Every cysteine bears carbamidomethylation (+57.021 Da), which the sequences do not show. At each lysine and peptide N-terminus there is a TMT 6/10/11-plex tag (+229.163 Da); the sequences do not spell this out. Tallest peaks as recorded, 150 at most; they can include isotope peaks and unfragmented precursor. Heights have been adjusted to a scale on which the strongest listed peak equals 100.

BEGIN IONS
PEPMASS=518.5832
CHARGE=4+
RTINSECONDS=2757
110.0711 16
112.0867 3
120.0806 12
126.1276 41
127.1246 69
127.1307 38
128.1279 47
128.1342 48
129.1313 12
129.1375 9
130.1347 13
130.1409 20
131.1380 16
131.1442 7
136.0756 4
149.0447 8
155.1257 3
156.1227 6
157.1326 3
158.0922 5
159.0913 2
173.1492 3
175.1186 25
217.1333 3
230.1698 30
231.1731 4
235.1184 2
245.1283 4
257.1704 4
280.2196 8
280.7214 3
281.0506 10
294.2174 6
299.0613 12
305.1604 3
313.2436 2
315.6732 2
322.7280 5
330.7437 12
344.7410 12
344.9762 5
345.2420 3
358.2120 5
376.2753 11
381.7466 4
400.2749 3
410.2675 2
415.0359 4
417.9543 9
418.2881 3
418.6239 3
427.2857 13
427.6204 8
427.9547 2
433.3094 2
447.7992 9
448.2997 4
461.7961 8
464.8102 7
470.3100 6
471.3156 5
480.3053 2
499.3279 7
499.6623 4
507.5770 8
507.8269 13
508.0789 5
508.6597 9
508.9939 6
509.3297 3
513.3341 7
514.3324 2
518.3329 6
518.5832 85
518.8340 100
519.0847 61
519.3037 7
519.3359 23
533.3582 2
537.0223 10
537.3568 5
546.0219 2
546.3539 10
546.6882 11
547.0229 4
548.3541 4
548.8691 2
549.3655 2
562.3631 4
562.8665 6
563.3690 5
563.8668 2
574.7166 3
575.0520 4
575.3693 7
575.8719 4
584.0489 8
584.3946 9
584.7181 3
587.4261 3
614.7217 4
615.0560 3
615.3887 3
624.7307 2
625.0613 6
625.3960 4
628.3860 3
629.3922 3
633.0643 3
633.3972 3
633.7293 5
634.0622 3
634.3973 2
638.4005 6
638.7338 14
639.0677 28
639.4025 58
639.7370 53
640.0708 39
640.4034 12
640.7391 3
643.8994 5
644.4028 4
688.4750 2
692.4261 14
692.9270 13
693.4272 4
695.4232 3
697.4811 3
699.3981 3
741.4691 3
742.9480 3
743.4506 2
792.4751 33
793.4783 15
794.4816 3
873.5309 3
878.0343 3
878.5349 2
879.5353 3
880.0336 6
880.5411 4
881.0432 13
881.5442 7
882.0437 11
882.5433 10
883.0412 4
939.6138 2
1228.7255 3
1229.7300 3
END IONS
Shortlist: {"KTPHKPFLLFR": "almost certain"}
Intensity explained: 59%; Bond coverage: 10 of 10; From protein: Long-chain fatty acid transport protein 2 (Slc27a2, O35488); Neutral mass: 2070.304 Da; Order not fixed by the main ion series: none
Peak labels: 110.07 (immonium H) | 112.09 (immonium R-NH3) | 120.08 (immonium F) | 126.13 (reporter) | 127.12 (reporter) | 127.13 (reporter) | 128.13 (reporter) | 128.13 (reporter) | 129.13 (reporter) | 129.14 (reporter) | 130.13 (reporter) | 130.14 (reporter) | 131.14 (reporter) | 131.14 (reporter) | 158.09 (y(1)-NH3) | 175.12 (y(1)) | 230.17 (tag ion) | 231.17 (tag ion 13C) | 294.22 (b(1) 2+) | 305.16 (y(2)-NH3) | 344.74 (b(2) 2+) | 345.24 (b(2) 2+ 13C) | 358.21 (int PFL) | 427.29 (b(5) 3+) | 427.62 (b(5) 3+ 13C) | 427.95 (b(5) 3+ 13C2) | 461.80 (b(4) 2+) | 508.66 (b(7) 3+) | 508.99 (b(7) 3+ 13C) | 509.33 (b(7) 3+ 13C2) | 518.58 (p 4+) | 518.83 (p 4+ 13C) | 519.08 (p 4+ 13C2) | 519.34 (p 4+ 13C3) | 546.35 (b(8) 3+) | 546.69 (b(8) 3+ 13C) | 547.02 (b(8) 3+ 13C2) | 548.35 (y(4)) | 575.37 (y(7) 2+) | 575.87 (y(7) 2+ 13C) | 584.05 (b(9) 3+) | 587.43 (b(1)) | 643.90 (y(8) 2+) | 644.40 (y(8) 2+ 13C) | 688.48 (b(2)) | 692.43 (y(9) 2+) | 692.93 (y(9) 2+ 13C) | 693.43 (int TPHK) | 695.42 (y(5)) | 742.95 (y(10) 2+) | 743.45 (y(10) 2+ 13C) | 792.48 (y(6)) | 793.48 (y(6) 13C) | 794.48 (y(6) 13C2)

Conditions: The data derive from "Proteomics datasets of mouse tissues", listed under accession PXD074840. Species of origin: Mus musculus. Experimental condition: strain: C57BL/6N; sex: male and female mixed in TMT set. Enzyme: trypsin. Recorded with HCD fragmentation (instrument: Orbitrap Exploris 240).